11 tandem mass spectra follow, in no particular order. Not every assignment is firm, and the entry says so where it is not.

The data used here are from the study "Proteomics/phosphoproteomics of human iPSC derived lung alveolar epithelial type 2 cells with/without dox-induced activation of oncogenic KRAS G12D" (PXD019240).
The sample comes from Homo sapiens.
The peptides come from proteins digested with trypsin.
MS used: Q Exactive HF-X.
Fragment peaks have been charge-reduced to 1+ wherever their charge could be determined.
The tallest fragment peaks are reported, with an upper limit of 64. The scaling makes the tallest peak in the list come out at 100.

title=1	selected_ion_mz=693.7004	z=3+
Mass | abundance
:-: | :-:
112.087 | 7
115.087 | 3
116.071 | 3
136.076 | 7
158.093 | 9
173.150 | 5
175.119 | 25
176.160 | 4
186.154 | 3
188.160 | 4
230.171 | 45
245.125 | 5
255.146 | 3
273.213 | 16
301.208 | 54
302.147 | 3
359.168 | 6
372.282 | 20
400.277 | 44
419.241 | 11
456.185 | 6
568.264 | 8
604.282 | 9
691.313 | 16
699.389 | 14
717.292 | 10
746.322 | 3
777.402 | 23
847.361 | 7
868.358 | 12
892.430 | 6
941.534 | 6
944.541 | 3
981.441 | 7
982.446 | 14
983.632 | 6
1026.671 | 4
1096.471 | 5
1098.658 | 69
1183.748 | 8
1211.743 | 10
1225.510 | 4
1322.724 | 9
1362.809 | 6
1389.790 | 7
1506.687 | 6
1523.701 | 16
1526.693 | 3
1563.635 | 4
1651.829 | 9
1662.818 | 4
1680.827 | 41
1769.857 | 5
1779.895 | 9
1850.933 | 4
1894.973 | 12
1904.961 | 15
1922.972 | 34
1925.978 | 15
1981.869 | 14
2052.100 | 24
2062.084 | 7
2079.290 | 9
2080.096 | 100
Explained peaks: -
Leading candidate: none found

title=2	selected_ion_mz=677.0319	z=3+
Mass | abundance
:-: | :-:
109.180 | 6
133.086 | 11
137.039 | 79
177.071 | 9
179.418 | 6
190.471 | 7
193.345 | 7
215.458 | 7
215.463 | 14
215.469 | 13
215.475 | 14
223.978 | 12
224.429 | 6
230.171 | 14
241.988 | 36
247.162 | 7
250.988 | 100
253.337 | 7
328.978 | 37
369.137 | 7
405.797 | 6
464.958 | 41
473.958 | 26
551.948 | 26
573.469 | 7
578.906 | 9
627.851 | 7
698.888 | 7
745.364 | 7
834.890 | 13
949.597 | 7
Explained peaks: -
Leading candidate: none found

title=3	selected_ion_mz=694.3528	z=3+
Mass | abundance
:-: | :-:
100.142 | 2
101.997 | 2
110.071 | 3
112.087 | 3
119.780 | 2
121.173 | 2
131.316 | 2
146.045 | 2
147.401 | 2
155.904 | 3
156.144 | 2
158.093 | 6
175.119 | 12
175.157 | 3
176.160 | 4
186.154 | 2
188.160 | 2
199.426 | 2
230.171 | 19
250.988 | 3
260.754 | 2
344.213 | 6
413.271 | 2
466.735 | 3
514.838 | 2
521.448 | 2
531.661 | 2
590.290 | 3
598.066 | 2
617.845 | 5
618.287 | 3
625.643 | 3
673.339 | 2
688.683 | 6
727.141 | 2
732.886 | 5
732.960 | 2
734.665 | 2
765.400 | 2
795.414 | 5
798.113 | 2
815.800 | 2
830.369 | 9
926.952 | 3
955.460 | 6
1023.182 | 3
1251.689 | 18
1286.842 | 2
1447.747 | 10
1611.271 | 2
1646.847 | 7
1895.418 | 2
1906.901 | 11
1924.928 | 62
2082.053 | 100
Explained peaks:
* 112.087 = Imm-R-17
* 158.093 = y1-17
* 175.119 = y1
* 230.171 = cleaved tag
* 344.213 = b1
* 590.290 = a3
* 618.287 = b3
* 688.683 = prec-17^3
* 830.369 = b5
* 1251.689 = y11
Leading candidate: (tmt)-NNC(cam)PDK(tmt)TSAAAGSSSR [55%]; alternatively anything else [45%]

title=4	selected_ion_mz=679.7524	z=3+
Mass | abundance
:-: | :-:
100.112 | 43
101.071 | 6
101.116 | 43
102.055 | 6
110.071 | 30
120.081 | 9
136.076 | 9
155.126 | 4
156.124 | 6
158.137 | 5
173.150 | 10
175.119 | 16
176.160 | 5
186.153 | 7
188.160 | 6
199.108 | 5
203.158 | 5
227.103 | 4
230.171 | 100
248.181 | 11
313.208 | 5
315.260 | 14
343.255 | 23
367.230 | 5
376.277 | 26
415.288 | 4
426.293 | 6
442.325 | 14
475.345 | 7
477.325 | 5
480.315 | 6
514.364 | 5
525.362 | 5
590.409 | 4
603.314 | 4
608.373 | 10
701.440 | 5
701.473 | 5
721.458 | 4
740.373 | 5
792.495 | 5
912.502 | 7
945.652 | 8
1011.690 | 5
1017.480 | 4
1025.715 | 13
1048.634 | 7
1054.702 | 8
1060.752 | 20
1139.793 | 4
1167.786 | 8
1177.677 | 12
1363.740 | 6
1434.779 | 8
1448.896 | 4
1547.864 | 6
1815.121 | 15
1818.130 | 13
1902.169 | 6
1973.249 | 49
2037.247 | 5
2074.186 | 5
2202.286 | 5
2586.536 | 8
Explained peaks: -
Leading candidate: no confident match

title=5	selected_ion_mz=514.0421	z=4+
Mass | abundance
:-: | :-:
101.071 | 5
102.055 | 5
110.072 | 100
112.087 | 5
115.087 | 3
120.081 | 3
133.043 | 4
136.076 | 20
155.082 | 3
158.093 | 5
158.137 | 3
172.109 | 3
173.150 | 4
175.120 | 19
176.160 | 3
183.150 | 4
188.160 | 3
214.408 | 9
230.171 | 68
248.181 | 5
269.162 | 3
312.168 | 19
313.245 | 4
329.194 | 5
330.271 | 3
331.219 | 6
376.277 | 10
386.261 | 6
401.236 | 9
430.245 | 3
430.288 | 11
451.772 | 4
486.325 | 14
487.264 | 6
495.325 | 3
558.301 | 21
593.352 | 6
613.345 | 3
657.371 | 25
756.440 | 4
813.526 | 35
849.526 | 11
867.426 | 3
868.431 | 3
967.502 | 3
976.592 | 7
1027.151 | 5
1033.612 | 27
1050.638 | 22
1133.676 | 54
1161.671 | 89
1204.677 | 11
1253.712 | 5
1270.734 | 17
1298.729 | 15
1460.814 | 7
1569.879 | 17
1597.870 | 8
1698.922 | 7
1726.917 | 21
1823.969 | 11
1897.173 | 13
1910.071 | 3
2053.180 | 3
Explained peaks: -
Leading candidate: not identified

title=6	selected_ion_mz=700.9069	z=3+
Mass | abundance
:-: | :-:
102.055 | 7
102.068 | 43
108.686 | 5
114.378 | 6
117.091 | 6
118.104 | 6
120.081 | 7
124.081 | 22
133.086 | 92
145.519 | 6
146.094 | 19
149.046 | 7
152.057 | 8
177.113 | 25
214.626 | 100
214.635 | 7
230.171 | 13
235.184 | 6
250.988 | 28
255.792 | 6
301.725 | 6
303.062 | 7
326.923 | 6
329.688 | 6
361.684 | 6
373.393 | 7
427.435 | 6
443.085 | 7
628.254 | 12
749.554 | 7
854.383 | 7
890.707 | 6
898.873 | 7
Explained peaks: -
Leading candidate: not identified

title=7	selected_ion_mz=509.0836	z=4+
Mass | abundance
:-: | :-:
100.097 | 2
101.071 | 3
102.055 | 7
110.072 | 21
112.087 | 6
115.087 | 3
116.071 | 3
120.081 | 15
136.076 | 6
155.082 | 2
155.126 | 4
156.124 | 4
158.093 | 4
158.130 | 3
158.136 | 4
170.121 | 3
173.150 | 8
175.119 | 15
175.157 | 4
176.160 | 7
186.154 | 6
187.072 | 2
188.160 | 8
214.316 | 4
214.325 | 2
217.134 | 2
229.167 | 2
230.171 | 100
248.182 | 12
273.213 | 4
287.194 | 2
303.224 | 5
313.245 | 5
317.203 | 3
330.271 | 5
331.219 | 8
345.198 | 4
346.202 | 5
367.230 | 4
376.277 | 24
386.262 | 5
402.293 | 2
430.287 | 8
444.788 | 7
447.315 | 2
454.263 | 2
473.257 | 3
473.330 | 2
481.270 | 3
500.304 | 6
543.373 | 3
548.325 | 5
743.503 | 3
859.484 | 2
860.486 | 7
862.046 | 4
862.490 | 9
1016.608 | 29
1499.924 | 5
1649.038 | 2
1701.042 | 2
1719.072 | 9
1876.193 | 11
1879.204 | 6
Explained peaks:
* 102.055 = Imm-E
* 230.171 = cleaved tag
* 303.224 = a1
* 331.219 = b1
* 376.277 = y1
* 402.293 = a2
* 430.287 = b2
* 543.373 = b3
* 548.325 = y3
* 743.503 = b7^2
* 1016.608 = y5-18
Leading candidate: (tmt)-TVIK(tmt)VEK(tmt)GDK(tmt) [70%]; alternatively anything else [30%]

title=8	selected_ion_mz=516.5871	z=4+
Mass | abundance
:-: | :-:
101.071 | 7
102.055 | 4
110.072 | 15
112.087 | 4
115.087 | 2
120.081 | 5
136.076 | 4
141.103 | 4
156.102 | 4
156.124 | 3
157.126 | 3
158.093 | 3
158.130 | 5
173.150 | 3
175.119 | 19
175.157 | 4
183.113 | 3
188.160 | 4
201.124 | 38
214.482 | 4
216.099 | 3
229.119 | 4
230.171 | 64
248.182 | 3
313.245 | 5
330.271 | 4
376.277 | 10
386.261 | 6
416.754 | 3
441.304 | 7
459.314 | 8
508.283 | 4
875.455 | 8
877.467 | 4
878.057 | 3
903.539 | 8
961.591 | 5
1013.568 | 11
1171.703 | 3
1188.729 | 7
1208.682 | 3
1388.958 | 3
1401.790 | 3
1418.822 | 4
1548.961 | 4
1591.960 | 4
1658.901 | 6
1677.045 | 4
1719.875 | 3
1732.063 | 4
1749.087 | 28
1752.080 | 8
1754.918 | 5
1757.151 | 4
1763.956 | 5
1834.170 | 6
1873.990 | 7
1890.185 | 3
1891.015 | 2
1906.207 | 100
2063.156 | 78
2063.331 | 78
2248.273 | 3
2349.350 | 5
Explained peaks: -
Leading candidate: not identified

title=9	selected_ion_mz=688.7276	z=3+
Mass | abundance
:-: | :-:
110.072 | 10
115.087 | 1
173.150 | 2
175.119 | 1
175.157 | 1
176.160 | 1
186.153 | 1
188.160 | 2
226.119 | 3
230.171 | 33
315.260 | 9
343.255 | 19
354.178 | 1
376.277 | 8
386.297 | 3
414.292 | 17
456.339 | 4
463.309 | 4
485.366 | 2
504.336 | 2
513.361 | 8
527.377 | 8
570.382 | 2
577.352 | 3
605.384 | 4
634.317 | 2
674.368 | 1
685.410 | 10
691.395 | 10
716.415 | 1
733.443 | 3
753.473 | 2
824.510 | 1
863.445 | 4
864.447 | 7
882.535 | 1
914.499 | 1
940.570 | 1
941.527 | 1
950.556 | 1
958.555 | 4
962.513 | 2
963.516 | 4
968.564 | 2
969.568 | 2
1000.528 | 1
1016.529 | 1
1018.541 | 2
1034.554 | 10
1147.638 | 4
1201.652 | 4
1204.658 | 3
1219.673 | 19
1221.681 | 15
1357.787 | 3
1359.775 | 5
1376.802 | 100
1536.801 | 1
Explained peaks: -
Leading candidate: unidentified

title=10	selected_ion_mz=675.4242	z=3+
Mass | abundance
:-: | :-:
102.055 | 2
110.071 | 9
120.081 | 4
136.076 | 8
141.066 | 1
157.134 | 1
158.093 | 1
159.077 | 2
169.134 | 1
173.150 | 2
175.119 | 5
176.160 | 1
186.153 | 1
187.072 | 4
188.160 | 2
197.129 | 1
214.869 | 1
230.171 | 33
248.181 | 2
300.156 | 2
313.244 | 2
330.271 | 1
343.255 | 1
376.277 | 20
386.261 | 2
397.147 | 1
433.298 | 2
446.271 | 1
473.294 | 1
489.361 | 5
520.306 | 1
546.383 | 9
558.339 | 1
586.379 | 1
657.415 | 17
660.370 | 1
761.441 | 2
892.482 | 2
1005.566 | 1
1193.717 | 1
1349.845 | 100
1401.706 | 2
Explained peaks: -
Leading candidate: unknown

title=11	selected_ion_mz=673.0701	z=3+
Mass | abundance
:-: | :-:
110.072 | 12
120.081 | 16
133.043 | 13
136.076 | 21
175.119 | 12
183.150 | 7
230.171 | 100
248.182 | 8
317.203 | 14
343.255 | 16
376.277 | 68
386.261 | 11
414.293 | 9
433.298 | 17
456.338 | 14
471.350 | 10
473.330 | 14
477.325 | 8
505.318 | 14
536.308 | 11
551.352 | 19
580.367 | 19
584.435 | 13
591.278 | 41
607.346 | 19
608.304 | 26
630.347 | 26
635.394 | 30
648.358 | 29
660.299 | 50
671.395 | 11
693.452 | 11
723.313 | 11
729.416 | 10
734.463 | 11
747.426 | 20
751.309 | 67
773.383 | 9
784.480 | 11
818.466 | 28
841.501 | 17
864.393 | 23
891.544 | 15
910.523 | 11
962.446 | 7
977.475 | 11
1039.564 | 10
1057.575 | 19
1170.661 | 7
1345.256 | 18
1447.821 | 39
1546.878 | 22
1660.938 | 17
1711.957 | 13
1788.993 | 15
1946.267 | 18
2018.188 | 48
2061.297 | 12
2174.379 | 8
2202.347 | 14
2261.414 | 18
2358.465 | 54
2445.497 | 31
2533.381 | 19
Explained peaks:
* 230.171 = cleaved tag
* 376.277 = y1
* 414.293 = b2
* 477.325 = y2
* 635.394 = y4
* 671.395 = b5
* 734.463 = y5
* 784.480 = b6
* 841.501 = b7
* 910.523 = b8-18
* 1039.564 = b9-18
* 1057.575 = b9
* 1170.661 = b10
Leading candidate: (tmt)-AIAEGLGSELLVGTTK(tmt) [98%]
Precursor error: +0.6 ppm
Cleavages seen: 10 of 15
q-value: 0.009
Protein's organism: Homo sapiens
Order not shown by the fragments: A1-I2, A3-G5, S8-E9, G13-T14